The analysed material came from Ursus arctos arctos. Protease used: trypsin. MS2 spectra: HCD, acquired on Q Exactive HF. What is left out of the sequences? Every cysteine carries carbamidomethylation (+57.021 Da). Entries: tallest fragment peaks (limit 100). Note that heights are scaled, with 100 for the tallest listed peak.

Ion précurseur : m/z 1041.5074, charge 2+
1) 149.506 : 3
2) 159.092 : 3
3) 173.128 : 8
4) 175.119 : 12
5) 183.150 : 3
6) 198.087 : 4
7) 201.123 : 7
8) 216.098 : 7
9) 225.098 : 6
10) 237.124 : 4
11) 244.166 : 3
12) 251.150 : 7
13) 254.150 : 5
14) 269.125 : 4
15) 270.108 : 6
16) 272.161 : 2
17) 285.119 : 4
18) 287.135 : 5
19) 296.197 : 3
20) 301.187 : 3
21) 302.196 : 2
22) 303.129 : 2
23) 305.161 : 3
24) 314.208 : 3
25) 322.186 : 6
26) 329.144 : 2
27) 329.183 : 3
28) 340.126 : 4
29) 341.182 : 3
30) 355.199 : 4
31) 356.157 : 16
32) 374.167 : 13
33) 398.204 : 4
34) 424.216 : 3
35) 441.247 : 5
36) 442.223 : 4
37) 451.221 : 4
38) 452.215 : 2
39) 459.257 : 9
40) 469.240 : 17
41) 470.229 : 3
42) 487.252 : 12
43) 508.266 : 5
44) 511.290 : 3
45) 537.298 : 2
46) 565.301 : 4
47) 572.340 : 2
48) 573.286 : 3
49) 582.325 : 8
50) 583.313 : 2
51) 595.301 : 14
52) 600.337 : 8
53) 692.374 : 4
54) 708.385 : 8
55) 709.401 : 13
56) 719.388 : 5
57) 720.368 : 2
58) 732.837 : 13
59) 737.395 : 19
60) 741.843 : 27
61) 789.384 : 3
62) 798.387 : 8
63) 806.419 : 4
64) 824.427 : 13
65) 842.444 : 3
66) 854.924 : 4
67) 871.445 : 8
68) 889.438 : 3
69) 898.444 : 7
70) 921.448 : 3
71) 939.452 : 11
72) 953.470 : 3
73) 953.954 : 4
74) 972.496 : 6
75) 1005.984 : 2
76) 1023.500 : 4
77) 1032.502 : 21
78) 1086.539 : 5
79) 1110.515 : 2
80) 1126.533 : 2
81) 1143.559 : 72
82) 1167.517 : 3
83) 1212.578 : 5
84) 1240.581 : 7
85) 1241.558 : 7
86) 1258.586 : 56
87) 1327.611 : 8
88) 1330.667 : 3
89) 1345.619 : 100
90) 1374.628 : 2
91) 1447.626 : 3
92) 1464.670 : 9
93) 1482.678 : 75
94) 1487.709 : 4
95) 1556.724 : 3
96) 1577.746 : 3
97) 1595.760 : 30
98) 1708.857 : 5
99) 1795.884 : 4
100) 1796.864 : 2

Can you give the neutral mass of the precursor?
In daltons, 2081.000, from (m/z − 1.00728) × 2.

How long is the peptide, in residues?
18 residues.

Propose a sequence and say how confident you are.
ASQSLLHSN(deam)GNTYLSWFR (prob. 99%)

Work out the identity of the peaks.
imm. W = 159.092; int. SL-CO = 173.128; y1 = 175.119; int. SQ-H2O = 198.087; int. SL = 201.123; int. SQ = 216.098; int. HS = 225.098; int. LH = 251.150; b3-H2O = 269.125; b3-NH3 = 270.108; int. SQS-H2O = 285.119; b3 = 287.135; int. SLL-H2O = 296.197; int. SQS = 303.129; y2-NH3 = 305.161; int. SLL = 314.208; y2 = 322.186; int. QSL = 329.183; int. HSN(deam) = 340.126; b4-H2O = 356.157; b4 = 374.167; a5 = 459.257; b5-H2O = 469.240; b9^2 = 470.229; b5 = 487.252; y3 = 508.266; a6 = 572.340; b6-H2O = 582.325; b6-NH3 = 583.313; y4 = 595.301; b6 = 600.337; y5 = 708.385; a7 = 709.401; b7-H2O = 719.388; b7-NH3 = 720.368; y12-H2O^2 = 732.837; b7 = 737.395; y12^2 = 741.843; y13-H2O^2 = 789.384; y13^2 = 798.387; b8-H2O = 806.419; b8 = 824.427; y14^2 = 854.924; y6 = 871.445; y15-H2O^2 = 889.438; y15^2 = 898.444; b9-H2O = 921.448; b9 = 939.452; y16-H2O^2 = 953.470; y16-NH3^2 = 953.954; y7 = 972.496; y17^2 = 1005.984; precursor-H2O^2 = 1032.502; y8 = 1086.539; b11 = 1110.515; y9-NH3 = 1126.533; y9 = 1143.559; y10-H2O = 1240.581; y10-NH3 = 1241.558; y10 = 1258.586; y11-H2O = 1327.611; y11 = 1345.619; b13 = 1374.628; y12-H2O = 1464.670; y12 = 1482.678; b14 = 1487.709; b15-H2O = 1556.724; y13-H2O = 1577.746; y13 = 1595.760; y14 = 1708.857; y15 = 1795.884

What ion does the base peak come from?
The peak at m/z 1345.619 is assigned to y11, which represents the last 11 residues (SNGNTYLSWFR), charge 1+.